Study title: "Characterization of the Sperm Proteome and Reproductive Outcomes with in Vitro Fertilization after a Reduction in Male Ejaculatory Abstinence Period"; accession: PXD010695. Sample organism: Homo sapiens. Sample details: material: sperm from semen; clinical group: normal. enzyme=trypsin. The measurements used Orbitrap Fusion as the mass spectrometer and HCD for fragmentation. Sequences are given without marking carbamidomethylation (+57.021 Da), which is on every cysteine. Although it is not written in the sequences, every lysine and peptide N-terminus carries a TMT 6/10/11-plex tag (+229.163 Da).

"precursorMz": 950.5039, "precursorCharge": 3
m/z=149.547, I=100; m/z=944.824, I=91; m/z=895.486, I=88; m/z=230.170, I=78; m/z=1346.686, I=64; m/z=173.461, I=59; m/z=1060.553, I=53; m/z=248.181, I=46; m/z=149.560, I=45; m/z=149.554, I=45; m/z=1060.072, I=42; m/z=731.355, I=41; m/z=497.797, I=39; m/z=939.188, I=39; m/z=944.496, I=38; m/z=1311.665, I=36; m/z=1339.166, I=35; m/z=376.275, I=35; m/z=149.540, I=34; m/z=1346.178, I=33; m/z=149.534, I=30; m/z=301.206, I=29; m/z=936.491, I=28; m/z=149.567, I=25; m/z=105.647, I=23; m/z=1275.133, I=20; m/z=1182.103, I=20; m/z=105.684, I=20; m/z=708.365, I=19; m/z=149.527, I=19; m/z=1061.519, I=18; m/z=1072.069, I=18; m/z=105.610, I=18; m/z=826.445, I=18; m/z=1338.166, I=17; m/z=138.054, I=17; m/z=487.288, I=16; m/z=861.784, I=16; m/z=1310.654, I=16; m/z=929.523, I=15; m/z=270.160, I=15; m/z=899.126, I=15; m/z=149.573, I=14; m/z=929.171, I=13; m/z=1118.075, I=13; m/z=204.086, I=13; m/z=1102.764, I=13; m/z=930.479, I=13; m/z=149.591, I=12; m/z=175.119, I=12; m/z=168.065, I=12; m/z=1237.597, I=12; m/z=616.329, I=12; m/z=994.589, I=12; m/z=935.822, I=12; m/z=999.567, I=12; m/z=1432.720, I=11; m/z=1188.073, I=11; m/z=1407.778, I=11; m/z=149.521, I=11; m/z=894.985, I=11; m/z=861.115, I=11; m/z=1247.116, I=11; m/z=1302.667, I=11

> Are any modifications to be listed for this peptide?
No modification to report.

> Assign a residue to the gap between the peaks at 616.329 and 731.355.
Taking the difference yields 115.026, in agreement with aspartate (D), residue mass 115.027.

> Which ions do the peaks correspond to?
376.275 = y1 | 994.589 = y6 | 497.797 = y6²⁺ | 1432.720 = y9 | 895.486 = y10²⁺ | 1060.072 = y13²⁺ | 1182.103 = y15²⁺ | 1275.133 = y16²⁺ | 301.206 = b1 | 487.288 = b2 | 616.329 = b3 | 731.355 = b4 | 1188.073 = b15²⁺ | 1237.597 = b16²⁺ | 944.496 = p-H2O³⁺ | 944.824 = p-NH3³⁺ | 230.170 = intact tag

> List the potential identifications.
  AWEDTLDKYCDREYAVK [0.90]

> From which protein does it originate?
Extracellular matrix protein 1 (ECM1, Q16610), residues 361 to 377.

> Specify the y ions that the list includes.
y1, y6, y9, y10, y13, y15 and y16.